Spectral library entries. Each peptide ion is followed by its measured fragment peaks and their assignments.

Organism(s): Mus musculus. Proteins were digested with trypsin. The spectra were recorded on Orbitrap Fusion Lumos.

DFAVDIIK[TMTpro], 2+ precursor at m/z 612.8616
m=110.071 h=3
m=120.081 h=11 "Imm-F"
m=136.075 h=3
m=143.118 h=7 "int(AV-CO)"
m=159.091 h=5
m=171.113 h=7 "int(AV)"
m=173.149 h=2
m=175.086 h=2
m=187.107 h=2 "int(VD-CO)"
m=199.180 h=2
m=201.123 h=8 "int(DI-CO)"
m=212.139 h=32
m=215.102 h=4 "int(VD)"
m=217.097 h=2
m=219.112 h=4 "int(FA)"
m=229.118 h=5 "int(DI)"
m=230.170 h=15
m=235.107 h=82 "a2"
m=240.134 h=17
m=263.102 h=100 "b2"
m=286.139 h=17 "int(AVD)"
m=289.118 h=3
m=305.214 h=8 "tag ion"
m=316.129 h=2 "b3-H2O"
m=323.225 h=2
m=325.223 h=4
m=328.186 h=2 "int(VDI)"
m=331.165 h=3
m=334.139 h=57 "b3"
m=344.145 h=4
m=353.218 h=4
m=378.129 h=2
m=388.288 h=5
m=399.224 h=2 "int(AVDI)"
m=402.202 h=4
m=420.240 h=2
m=422.240 h=7
m=433.208 h=7 "b4"
m=440.250 h=3
m=442.273 h=3
m=449.166 h=3
m=450.316 h=2
m=451.319 h=90 "y1"
m=461.304 h=2
m=475.319 h=2
m=534.357 h=2
m=548.234 h=6 "b5"
m=562.249 h=2
m=564.403 h=68 "y2"
m=605.334 h=4
m=622.387 h=5
m=677.487 h=18 "y3"
m=685.419 h=6
m=686.422 h=7
m=703.394 h=3
m=721.405 h=5
m=735.472 h=2
m=774.502 h=2 "y4-H2O"
m=784.488 h=2
m=785.491 h=2
m=792.513 h=33 "y4"
m=871.518 h=3
m=872.522 h=5
m=891.581 h=6 "y5"
Conf.: 99%

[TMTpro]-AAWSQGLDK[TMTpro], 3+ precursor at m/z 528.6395
m=110.071 h=9
m=120.080 h=7
m=136.075 h=8
m=143.118 h=12 "int(GL-CO)"
m=158.092 h=3 "int(QG-CO)"
m=159.091 h=29 "Imm-W"
m=171.112 h=4 "int(GL)"
m=175.119 h=10
m=181.060 h=3
m=186.087 h=4 "int(QG)"
m=187.086 h=9
m=198.087 h=3 "int(SQ-H2O)"
m=205.097 h=9
m=216.098 h=9 "int(SQ)"
m=230.170 h=20
m=256.092 h=5
m=273.119 h=6 "int(SQG)"
m=274.187 h=12
m=305.214 h=24 "tag ion"
m=323.225 h=7
m=348.256 h=6 "a1"
m=376.251 h=41 "b1"
m=388.287 h=11
m=418.294 h=14
m=423.753 h=3 "y5-H2O^2"
m=446.285 h=3
m=447.288 h=100 "b2"
m=450.316 h=3
m=451.319 h=84 "y1"
m=491.293 h=8
m=504.309 h=3
m=510.287 h=6
m=516.309 h=5
m=548.335 h=4 "y2-H2O"
m=563.347 h=4
m=564.404 h=9
m=565.342 h=4
m=566.346 h=97 "y2"
m=573.331 h=23
m=591.341 h=14
m=605.373 h=23 "a3"
m=633.367 h=55 "b3"
m=679.430 h=14 "y3"
m=692.404 h=4 "a4"
m=702.388 h=19 "b4-H2O"
m=720.399 h=21 "b4"
m=736.451 h=33 "y4"
m=782.443 h=6
m=830.446 h=4 "b5-H2O"
m=847.483 h=4 "y5-NH3"
m=848.458 h=7 "b5"
m=895.489 h=4
m=896.489 h=6
m=897.494 h=6
m=897.563 h=4
m=898.497 h=10
m=898.566 h=6
m=899.500 h=11
m=899.569 h=7
m=900.502 h=21
m=900.572 h=19
m=905.478 h=30 "b6"
m=1055.623 h=25
m=1055.691 h=19
Conf.: 99%

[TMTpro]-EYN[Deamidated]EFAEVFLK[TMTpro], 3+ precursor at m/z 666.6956
m=110.071 h=24
m=120.080 h=65 "Imm-F"
m=136.075 h=18 "Imm-Y"
m=148.875 h=6
m=159.091 h=7
m=167.055 h=7
m=175.118 h=11
m=201.086 h=10 "int(AE)"
m=201.123 h=5
m=219.112 h=5 "int(FA)"
m=225.042 h=6
m=230.170 h=22
m=239.094 h=7
m=285.009 h=6
m=305.214 h=22 "tag ion"
m=323.224 h=27
m=341.146 h=6
m=355.069 h=8
m=359.028 h=50
m=376.251 h=7
m=388.287 h=10
m=404.282 h=13
m=418.298 h=10
m=434.256 h=15 "b1"
m=451.319 h=100 "y1"
m=453.285 h=5
m=473.303 h=6
m=489.334 h=7
m=491.314 h=27
m=547.314 h=6
m=554.332 h=10
m=564.313 h=6
m=564.403 h=47 "y2"
m=574.350 h=5
m=597.319 h=17 "b2"
m=600.378 h=33
m=602.419 h=5
m=610.362 h=14
m=628.372 h=76
m=637.384 h=10
m=646.383 h=6
m=671.415 h=7
m=699.409 h=66
m=711.471 h=33 "y3"
m=712.346 h=24 "b3"
m=747.455 h=10
m=760.426 h=8
m=784.497 h=7
m=810.539 h=6 "y4"
m=812.493 h=25
m=841.388 h=93 "b4"
m=883.530 h=11
m=988.456 h=35 "b5"
m=1059.493 h=19 "b6"
m=1069.594 h=15
m=1160.546 h=5 "a7"
m=1177.578 h=5
m=1188.535 h=32 "b7"
m=1325.828 h=6
m=1481.916 h=6
m=1689.801 h=8
m=1839.905 h=6
m=1842.916 h=19
m=1999.040 h=13
Conf.: 99%

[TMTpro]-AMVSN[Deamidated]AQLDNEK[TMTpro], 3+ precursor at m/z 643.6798
m=110.071 h=22
m=120.080 h=8
m=136.075 h=11
m=141.065 h=4
m=155.081 h=4
m=158.092 h=4
m=159.076 h=9 "int(N[Deamidated]A-CO)"
m=173.149 h=6
m=175.118 h=17
m=185.055 h=4 "int(SN[Deamidated]-H2O)"
m=187.070 h=5 "int(N[Deamidated]A)"
m=194.647 h=5
m=196.143 h=6
m=197.128 h=14
m=201.122 h=4
m=203.065 h=9 "int(SN[Deamidated])"
m=208.096 h=10
m=212.102 h=4
m=214.154 h=4 "int(QL-CO)"
m=225.122 h=7
m=230.076 h=4 "int(DN)"
m=230.169 h=40
m=232.176 h=6
m=242.149 h=8 "int(QL)"
m=305.213 h=44 "tag ion"
m=321.208 h=9
m=323.224 h=26
m=339.165 h=5
m=348.255 h=8 "a1"
m=361.202 h=5
m=376.250 h=45 "b1"
m=388.287 h=19
m=418.298 h=6
m=420.239 h=4
m=451.319 h=100 "y1"
m=461.303 h=5
m=479.296 h=7 "a2"
m=507.291 h=91 "b2"
m=508.340 h=6
m=521.288 h=9
m=532.340 h=4
m=548.371 h=4
m=562.350 h=14 "y2-H2O"
m=564.401 h=7
m=578.365 h=12 "a3"
m=580.361 h=22 "y2"
m=595.372 h=4
m=606.359 h=61 "b3"
m=623.378 h=6
m=669.392 h=5
m=675.382 h=9 "b4-H2O"
m=677.378 h=7 "y3-NH3"
m=693.395 h=53 "b4"
m=755.412 h=5
m=790.411 h=7 "b5-H2O"
m=792.405 h=11 "y4-NH3"
m=808.421 h=59 "b5"
m=851.460 h=5 "a6"
m=861.443 h=6 "b6-H2O"
m=879.455 h=36 "b6"
m=922.514 h=6 "y5"
m=1007.514 h=15 "b7"
m=1130.660 h=5
m=1131.569 h=13
Conf.: 99%

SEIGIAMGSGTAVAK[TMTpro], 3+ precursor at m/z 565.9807
m=110.071 h=7
m=120.080 h=3
m=136.075 h=4
m=143.117 h=10 "int(IG-CO)"
m=148.856 h=3
m=148.864 h=5
m=148.876 h=5
m=148.887 h=3
m=154.049 h=4
m=169.133 h=2
m=171.076 h=5
m=171.112 h=8 "int(IG)"
m=175.118 h=5
m=189.086 h=16 "a2"
m=203.084 h=2 "int(AM)"
m=212.102 h=3
m=213.087 h=3
m=217.081 h=30 "b2"
m=230.170 h=25
m=232.140 h=4
m=232.176 h=4
m=242.149 h=8 "int(GIA)"
m=257.145 h=3
m=270.108 h=5
m=285.119 h=5
m=299.134 h=2
m=305.214 h=17 "tag ion"
m=323.224 h=5
m=327.129 h=10
m=330.165 h=4 "b3"
m=356.156 h=4
m=369.176 h=6 "b4-H2O"
m=387.187 h=12 "b4"
m=388.288 h=9
m=408.264 h=3
m=416.158 h=3
m=418.297 h=4
m=436.254 h=9
m=440.213 h=4
m=451.319 h=95 "y1"
m=452.282 h=4
m=458.223 h=2
m=461.303 h=2
m=481.264 h=4
m=487.196 h=4
m=500.270 h=4 "b5"
m=509.303 h=8
m=522.356 h=100 "y2"
m=547.246 h=3
m=547.336 h=3
m=553.298 h=4 "b6-H2O"
m=558.233 h=3
m=571.307 h=3 "b6"
m=582.357 h=3
m=621.424 h=28 "y3"
m=681.383 h=3
m=692.461 h=15 "y4"
m=902.531 h=3
m=971.562 h=4
m=972.559 h=4
m=973.567 h=5
m=974.572 h=17
m=976.575 h=23 "y8-H2O"
m=1381.745 h=3
Conf.: 99%